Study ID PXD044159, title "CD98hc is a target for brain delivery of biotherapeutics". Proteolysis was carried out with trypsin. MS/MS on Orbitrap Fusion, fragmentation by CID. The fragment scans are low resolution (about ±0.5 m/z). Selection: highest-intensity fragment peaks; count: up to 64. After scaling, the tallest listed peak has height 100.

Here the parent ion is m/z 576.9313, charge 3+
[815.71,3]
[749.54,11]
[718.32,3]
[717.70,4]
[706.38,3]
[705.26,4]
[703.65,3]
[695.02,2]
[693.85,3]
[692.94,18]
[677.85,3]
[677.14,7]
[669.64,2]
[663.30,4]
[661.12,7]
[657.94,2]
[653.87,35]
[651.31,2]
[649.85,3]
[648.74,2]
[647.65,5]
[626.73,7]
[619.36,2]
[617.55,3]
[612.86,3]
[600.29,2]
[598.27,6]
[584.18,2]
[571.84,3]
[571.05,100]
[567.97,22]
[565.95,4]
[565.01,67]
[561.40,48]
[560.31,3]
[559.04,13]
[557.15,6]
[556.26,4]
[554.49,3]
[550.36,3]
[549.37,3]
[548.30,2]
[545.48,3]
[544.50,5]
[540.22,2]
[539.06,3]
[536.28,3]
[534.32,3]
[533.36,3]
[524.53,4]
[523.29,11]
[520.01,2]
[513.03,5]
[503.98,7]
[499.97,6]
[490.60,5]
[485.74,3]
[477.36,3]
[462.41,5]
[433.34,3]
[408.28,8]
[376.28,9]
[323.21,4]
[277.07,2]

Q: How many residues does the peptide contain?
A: Residues: 14.

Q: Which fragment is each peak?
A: 376.28 = y1, 477.36 = y2, 749.54 = y6, 277.07 = b2, 705.26 = b6, 567.97 = y10-H2O(2+), 559.04 = b4-H2O, 571.05 = precursor-H2O(3+)

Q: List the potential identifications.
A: FENWGAC[Carbamidomethyl]DGGTGTK[TMT6plex]
Conf.: firm, 99%
Next best: none close

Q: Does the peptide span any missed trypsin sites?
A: Zero.

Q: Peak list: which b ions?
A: b2 and b6.

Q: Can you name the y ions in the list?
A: y1, y2 and y6.